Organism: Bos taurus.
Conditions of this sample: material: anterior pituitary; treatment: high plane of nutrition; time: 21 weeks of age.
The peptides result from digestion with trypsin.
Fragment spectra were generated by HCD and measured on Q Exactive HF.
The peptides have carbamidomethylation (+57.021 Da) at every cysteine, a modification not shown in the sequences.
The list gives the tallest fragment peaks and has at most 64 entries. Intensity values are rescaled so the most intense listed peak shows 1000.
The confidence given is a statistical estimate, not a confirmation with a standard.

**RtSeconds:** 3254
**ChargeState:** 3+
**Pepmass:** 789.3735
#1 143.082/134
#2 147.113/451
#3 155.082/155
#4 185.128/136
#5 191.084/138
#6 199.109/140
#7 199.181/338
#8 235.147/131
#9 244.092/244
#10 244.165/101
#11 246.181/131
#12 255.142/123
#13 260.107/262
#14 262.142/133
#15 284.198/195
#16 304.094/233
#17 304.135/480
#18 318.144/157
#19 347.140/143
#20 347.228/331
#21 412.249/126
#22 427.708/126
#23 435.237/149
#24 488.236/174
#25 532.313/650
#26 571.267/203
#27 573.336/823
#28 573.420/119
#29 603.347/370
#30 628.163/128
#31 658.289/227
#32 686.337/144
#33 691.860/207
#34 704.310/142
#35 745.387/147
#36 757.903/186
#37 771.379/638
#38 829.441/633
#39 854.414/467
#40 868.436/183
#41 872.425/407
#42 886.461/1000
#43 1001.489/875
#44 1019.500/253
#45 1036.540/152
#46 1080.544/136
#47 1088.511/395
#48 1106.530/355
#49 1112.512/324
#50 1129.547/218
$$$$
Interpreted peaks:
147.113	y1
246.181	y2
347.228	y3
532.313	y5
603.347	y6
829.441	y8
886.461	y9
1001.489	y10
1129.547	y11
571.267	b5
658.289	b6
771.379	b7
872.425	b8
1019.500	b9
1106.530	b10
1112.512	y11-17
854.414	b8-18
427.708	b8-18^2+
1088.511	b10-18
155.082	int. GP
244.092	int. QD
260.107	int. MQ
347.140	int. SMQ
Match: HFQGTSLTFSMQDGPEAGQTVK
Probability correct: 99%
Modifications: none | Chemical formula: C102H156N28O35S | Calculated monoisotopic mass: 2365.1009 Da | Protein match: Bis(5'-adenosyl)-triphosphatase (FHIT, Q1KZG4) | Position in protein: 72-93 | Precursor neutral mass: 2365.099 Da